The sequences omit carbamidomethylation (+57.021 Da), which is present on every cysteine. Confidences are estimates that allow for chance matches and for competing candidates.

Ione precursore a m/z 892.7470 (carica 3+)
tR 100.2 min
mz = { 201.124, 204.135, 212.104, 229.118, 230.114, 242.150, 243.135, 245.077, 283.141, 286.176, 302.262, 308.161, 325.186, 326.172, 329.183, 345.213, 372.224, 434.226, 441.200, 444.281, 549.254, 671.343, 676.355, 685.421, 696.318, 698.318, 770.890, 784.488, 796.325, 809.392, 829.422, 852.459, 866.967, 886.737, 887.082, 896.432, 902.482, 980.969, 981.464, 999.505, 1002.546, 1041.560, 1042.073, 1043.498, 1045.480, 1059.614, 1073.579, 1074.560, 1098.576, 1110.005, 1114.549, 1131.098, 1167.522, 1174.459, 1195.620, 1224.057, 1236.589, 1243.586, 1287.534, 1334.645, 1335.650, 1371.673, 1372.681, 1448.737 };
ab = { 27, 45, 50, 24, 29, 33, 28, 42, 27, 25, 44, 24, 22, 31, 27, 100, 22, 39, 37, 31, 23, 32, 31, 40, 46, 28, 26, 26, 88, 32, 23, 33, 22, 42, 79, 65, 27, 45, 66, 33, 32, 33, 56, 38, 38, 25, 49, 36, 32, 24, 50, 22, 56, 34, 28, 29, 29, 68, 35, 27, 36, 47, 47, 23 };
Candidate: QTLDEESMEEIKEAFSLFDTEGK [0.99]
Bonds covered: 15 of 22
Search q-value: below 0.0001
Taxon: Ectocarpus siliculosus
Measured neutral mass: 2675.219 Da
Fragment matches:
m/z 201.124: SL internal
m/z 204.135: y2
m/z 212.104: b2-H2O
m/z 229.118: LD internal
m/z 230.114: b2
m/z 243.135: EI internal
m/z 245.077: DE internal
m/z 325.186: b3-H2O
m/z 326.172: b3-NH3
m/z 329.183: KEA internal
m/z 434.226: y4
m/z 441.200: b4-NH3
m/z 549.254: y5
m/z 696.318: y6
m/z 809.392: y7
m/z 886.737: p-H2O+++
m/z 887.082: p-NH3+++
m/z 896.432: y8
m/z 980.969: y17++
m/z 981.464: y17++ M+1
m/z 1043.498: y9
m/z 1045.480: y18++
m/z 1110.005: y19++
m/z 1114.549: y10
m/z 1167.522: y20++
m/z 1174.459: b10-H2O
m/z 1224.057: y21++
m/z 1243.586: y11
m/z 1287.534: b11-H2O
m/z 1371.673: y12
m/z 1372.681: y12 M+1

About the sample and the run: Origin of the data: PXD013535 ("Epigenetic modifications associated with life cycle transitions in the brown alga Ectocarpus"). The sample derives from Ectocarpus siliculosus. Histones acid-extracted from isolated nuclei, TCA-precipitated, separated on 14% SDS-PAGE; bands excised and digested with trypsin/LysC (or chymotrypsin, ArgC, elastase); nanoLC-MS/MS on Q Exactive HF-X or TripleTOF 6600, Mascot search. Experimental condition: strain: Ec32; material: histones from isolated nuclei; extract: acid-extracted histones, SDS-PAGE gel band, protease digest. Proteins were proteolysed with trypsin. The fragmentation method was HCD, and the measurements were made on Q Exactive HF-X.